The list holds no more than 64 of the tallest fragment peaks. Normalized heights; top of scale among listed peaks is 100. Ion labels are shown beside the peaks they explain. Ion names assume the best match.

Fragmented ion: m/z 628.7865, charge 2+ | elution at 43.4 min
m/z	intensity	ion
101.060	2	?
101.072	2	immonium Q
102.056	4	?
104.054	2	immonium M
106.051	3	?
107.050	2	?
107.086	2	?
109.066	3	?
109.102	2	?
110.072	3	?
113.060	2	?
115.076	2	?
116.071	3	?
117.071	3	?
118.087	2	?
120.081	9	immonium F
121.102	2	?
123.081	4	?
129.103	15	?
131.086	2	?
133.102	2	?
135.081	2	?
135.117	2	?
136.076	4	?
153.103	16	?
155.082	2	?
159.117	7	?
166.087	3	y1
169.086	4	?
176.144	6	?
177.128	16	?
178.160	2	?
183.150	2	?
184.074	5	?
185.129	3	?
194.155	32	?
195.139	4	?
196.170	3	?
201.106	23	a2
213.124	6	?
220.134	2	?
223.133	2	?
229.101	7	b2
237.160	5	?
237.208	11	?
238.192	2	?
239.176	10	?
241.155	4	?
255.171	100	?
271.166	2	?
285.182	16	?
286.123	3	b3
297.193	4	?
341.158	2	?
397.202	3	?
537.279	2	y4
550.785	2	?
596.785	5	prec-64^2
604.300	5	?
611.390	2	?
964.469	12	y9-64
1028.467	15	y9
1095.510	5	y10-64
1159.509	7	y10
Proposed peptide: PMGGM[Oxidation]MVRQSF (confidence 0.50); PMGGMM[Oxidation]VRQSF (confidence 0.50)
Same sequence; the site is what is uncertain.
Protein match: Proteasome subunit beta type-6 (Psmb6, Q60692); Position in protein: 148-158; Precursor neutral mass: 1255.558 Da

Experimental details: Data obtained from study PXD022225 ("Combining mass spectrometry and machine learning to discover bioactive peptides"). The sample was obtained from Mus musculus. Recorded for this sample: material: brain; strain: C57BL/KS; genotype: Lepr db/+; health: lean control; time: age 15 weeks. The samples were not digested with a protease. The fragments were produced by HCD.